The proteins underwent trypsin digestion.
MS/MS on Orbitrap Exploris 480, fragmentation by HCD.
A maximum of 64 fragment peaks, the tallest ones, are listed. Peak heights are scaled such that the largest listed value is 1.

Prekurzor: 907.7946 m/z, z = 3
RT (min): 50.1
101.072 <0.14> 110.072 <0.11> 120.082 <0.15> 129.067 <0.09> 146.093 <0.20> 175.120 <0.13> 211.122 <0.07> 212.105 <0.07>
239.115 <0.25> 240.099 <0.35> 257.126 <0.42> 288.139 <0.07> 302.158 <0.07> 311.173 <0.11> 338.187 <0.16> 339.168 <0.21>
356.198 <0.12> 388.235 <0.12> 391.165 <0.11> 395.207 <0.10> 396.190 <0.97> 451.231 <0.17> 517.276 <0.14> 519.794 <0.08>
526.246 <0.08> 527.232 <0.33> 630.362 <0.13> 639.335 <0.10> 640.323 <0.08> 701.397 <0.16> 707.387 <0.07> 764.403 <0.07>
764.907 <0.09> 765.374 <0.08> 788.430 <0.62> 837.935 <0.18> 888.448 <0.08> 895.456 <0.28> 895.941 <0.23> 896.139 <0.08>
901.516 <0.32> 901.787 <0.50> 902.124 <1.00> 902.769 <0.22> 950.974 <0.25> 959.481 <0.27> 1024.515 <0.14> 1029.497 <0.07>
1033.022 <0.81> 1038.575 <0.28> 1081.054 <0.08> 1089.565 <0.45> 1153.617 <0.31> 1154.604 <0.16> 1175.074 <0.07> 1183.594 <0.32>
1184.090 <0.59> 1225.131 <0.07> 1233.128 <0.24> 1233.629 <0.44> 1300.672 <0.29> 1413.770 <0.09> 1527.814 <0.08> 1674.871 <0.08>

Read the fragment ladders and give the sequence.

Neutral mass 2720.362 Da (precursor m/z 907.7946, 3+).

Take water plus a proton (19.018) as the start and read the y series from the C-terminus:
y1 175.120: +156.102 = R
y3 388.235: +213.115 = perhaps G + R, or N + V (order unknown)
y4 517.276: +129.041 = E
y5 630.362: +113.086 = L/I
y6 701.397: +71.035 = A
y7 788.430: +87.033 = S
y8 901.516: +113.086 = L/I
y9 1038.575: +137.059 = H
y10 1153.617: +115.042 = D
y11 1300.672: +147.055 = F
y12 1413.770: +113.098 = L/I
y13 1527.814: +114.044 = N
y14 1674.871: +147.057 = F
Delta (MH+ - last y): 1046.50 = an open gap

b ladder from the N-terminus, baseline proton = 1.007:
b2 257.126: +256.119 = maybe Q + Q
b3 356.198: +99.072 = V

b 356.198 plus y 1674.871 differs from the neutral mass plus two protons by 691.31 = an open gap

Putting the steps together: <gap 256.119>V<gap 691.31>FNLFDHLSALE<gap 213.115>R. This is not a full sequence. Read L as L or I.

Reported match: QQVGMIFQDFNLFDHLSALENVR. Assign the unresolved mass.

256.119: QQ, 256.117 by calculation
691.31: GMIFQD, 691.300 by calculation
213.115: NV, 213.111 by calculation
Calculated mass 2720.338 Da; observed 2720.362 Da.

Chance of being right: 0.99
Peak labels:
| m/z | ion |
|---|---|
| 101.072 | a1 |
| 110.072 | imm(H) |
| 120.082 | imm(F) |
| 175.120 | y1 |
| 239.115 | b2-H2O |
| 240.099 | b2-NH3 |
| 257.126 | b2 |
| 288.139 | internal VGM |
| 302.158 | internal GMI |
| 338.187 | b3-H2O |
| 339.168 | b3-NH3 |
| 356.198 | b3 |
| 388.235 | y3 |
| 391.165 | internal FQD |
| 395.207 | b4-H2O |
| 396.190 | b4-NH3 |
| 517.276 | y4 |
| 519.794 | y9++ |
| 526.246 | b5-H2O |
| 527.232 | b5-NH3 |
| 630.362 | y5 |
| 639.335 | b6-H2O |
| 640.323 | b6-NH3 |
| 701.397 | y6 |
| 707.387 | y12++ |
| 764.403 | y13++ |
| 764.907 | y13++ 13C |
| 788.430 | y7 |
| 837.935 | y14++ |
| 895.456 | y15++ |
| 901.516 | y8 |
| 901.787 | prec-H2O+++ |
| 902.124 | prec-NH3+++ |
| 950.974 | y16-NH3++ |
| 959.481 | y16++ |
| 1024.515 | y17-NH3++ |
| 1029.497 | b9-H2O |
| 1033.022 | y17++ |
| 1038.575 | y9 |
| 1081.054 | y18-NH3++ |
| 1089.565 | y18++ |
| 1153.617 | y10 |
| 1175.074 | y20-NH3++ |
| 1183.594 | y20++ |
| 1184.090 | y20++ 13C |
| 1233.128 | y21++ |
| 1233.629 | y21++ 13C |
| 1300.672 | y11 |
| 1413.770 | y12 |
| 1527.814 | y13 |
| 1674.871 | y14 |